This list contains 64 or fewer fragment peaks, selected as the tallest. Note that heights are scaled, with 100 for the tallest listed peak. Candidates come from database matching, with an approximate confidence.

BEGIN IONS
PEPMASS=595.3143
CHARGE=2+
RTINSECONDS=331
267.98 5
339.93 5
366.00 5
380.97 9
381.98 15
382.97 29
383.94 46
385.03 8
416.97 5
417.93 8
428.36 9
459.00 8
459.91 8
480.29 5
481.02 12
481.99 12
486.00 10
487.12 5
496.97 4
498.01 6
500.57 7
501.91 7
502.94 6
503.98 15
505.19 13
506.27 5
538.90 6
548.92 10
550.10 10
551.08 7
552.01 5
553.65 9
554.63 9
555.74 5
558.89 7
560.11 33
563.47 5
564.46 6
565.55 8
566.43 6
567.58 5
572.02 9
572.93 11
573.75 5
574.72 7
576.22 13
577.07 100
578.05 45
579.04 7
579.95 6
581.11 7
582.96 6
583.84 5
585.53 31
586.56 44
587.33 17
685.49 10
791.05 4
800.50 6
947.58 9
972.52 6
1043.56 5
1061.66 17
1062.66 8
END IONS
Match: KNFDQEPLAK
Probability: 0.90
Modified residues: none | Chemical formula: C53H84N14O17 | Mass error: +0.1 ppm | Matched intensity: 16% | Bond coverage: 6 of 9 | Protein match: Netrin receptor UNC5B (Unc5b, Q8K1S3) | Organism: Mus musculus | Neutral mass: 1188.614 Da | Residues the ladder does not order: Q5-E6, P7-L8, A9-K10
Labelled peaks:
- 381.98: b6²⁺
- 428.36: y4
- 586.56: p-H2O²⁺
- 685.49: y6
- 800.50: y7
- 947.58: y8
- 972.52: b8
- 1061.66: y9
- 1062.66: y9 M+1

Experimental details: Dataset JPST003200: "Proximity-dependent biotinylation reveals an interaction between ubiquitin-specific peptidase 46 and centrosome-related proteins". The material is from Mus musculus. Proteins were cut into peptides with trypsin. Fragment masses are of low resolution, good to about 0.5 m/z.